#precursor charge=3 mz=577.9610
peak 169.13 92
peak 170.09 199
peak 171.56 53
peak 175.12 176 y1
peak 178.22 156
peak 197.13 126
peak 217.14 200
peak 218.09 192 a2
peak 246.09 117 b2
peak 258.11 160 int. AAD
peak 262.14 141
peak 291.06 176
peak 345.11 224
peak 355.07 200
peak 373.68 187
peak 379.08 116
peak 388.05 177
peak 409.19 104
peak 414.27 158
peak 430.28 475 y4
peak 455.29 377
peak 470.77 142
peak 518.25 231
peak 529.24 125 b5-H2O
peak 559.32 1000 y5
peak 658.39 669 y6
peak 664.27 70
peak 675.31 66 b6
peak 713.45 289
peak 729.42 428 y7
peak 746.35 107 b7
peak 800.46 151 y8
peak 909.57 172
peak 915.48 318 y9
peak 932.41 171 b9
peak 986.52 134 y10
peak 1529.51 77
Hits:
#1 NMTTVQAADAAVEAAIR (confident)
Mods: none | Elemental formula: C71H122N22O26S | Calculated mass: 1730.8621 Da | Mass error: -0.6 ppm | Matched intensity: 54% | Bonds covered: 10 of 16 | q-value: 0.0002 | Residues whose order the peaks leave open: N1-M2, T3-Q6, A14-I16

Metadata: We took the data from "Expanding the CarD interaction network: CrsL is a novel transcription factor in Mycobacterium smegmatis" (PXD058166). This sample is of Mycolicibacterium smegmatis origin. Experimental condition: material: cells; genotype: CarD-FLAG; treatment: anhydrotetracycline induction; dose: 1 ng/mL anhydrotetracycline; time: stationary phase (24 h); medium: Middlebrook 7H9 with 0.2% glycerol and 0.05% Tween 80; extract: anti-FLAG immunoprecipitation eluate. The peptides result from digestion with trypsin. Acquired on Orbitrap Fusion Lumos with HCD.